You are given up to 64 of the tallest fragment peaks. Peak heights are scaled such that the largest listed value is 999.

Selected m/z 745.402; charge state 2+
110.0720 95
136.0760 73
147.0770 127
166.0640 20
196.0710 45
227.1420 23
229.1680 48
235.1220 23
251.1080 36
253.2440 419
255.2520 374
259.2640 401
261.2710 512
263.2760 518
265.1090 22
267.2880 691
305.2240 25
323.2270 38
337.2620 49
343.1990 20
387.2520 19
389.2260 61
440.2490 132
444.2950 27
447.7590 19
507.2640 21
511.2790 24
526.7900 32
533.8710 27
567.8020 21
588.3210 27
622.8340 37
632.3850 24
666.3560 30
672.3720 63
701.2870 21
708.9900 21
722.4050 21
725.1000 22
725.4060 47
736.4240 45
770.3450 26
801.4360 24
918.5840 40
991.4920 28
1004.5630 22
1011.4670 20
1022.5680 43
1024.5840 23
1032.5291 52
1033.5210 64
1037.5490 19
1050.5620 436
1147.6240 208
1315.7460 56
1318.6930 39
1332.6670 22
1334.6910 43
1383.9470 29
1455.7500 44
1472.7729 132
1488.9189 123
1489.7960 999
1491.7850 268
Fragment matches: -
Assignment: unknown
Observed mass: 1488.789 Da

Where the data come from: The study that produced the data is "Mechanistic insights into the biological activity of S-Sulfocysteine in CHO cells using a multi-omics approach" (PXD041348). The sample was obtained from Cricetulus griseus. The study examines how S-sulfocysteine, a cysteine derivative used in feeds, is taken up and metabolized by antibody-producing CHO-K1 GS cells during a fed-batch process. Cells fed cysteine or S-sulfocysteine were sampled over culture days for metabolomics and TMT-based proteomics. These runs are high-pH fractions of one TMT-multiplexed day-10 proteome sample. The digestion used trypsin. Note that the instrument was timsTOF Pro.